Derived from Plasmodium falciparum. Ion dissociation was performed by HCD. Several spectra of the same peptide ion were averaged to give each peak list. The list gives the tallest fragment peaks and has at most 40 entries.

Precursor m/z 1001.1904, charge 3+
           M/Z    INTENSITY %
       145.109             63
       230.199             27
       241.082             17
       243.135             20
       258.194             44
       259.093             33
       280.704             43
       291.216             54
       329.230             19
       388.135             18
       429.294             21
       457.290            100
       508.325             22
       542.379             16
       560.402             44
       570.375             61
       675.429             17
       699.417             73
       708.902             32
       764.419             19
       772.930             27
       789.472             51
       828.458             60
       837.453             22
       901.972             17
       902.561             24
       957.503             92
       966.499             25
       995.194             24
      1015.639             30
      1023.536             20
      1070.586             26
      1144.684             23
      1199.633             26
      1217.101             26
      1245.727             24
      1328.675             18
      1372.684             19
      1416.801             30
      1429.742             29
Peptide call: [iTRAQ4plex]-IAQLEEELEEEQGNTELINDRLK[iTRAQ4plex] - almost certain, 99%
PTMs: an iTRAQ 4-plex tag on the N-terminus and an iTRAQ 4-plex tag on K23
Calculated mass: 3000.5495 Da
Matched intensity: 94%
Peak annotations:
y_1	291.216
y_3	560.402
y_3²⁺	280.704
y_4	675.429
y_5	789.472
y_6	902.561
y_7	1015.639
y_7²⁺	508.325
y_8	1144.684
y_9	1245.727
y_11	1416.801
y_11²⁺	708.902
y_12²⁺	772.930
y_13²⁺	837.453
y_14²⁺	901.972
y_15²⁺	966.499
y_22²⁺	1372.684
b_1	258.194
b_2	329.230
b_3	457.290
b_4	570.375
b_5	699.417
b_6	828.458
b_7	957.503
b_8	1070.586
b_9	1199.633
b_10	1328.675
y_12-NH3²⁺	764.419
a_1	230.199
a_3	429.294
a_4	542.379
parent-H2O³⁺	995.194
internal EE-H2O	241.082
internal LE	243.135
internal EE	259.093
internal EEE	388.135
whole tag	145.109